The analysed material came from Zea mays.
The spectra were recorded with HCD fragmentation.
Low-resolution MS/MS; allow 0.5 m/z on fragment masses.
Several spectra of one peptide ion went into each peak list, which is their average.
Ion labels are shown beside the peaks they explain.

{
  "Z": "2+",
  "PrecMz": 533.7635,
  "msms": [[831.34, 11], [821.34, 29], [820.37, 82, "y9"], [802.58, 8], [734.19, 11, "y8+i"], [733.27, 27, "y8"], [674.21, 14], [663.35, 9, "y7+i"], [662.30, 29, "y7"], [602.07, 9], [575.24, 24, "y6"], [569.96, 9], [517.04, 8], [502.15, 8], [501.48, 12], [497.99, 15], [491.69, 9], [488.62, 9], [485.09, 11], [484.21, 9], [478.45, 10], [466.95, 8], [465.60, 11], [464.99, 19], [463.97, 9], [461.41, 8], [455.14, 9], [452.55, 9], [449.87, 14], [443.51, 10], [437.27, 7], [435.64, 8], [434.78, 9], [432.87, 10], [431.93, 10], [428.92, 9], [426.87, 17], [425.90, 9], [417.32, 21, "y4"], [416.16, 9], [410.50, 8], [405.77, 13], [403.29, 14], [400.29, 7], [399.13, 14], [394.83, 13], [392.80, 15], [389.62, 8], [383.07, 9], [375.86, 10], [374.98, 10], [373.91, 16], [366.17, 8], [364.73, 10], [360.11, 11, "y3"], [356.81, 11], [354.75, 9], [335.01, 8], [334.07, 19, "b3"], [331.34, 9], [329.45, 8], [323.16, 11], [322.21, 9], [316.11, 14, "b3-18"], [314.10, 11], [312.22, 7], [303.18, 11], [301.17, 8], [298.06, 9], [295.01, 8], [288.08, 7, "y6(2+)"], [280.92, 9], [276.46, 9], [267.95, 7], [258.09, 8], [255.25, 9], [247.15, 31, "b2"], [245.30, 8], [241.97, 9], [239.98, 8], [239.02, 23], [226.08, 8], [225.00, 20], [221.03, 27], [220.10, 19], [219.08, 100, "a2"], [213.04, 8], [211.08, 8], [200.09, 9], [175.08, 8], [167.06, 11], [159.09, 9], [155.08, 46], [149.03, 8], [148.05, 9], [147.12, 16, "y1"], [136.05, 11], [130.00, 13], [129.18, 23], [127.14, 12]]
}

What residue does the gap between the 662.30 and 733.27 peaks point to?
The match is alanine (A): gap 70.97, residue mass 71.04.

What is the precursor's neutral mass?
Evaluating 2 × (m/z − 1.00728) gives 1065.512 Da.

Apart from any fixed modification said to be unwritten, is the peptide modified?
Affirmative: oxidation on M1.

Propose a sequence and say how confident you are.
M(ox)VSASGTGNVK - 99%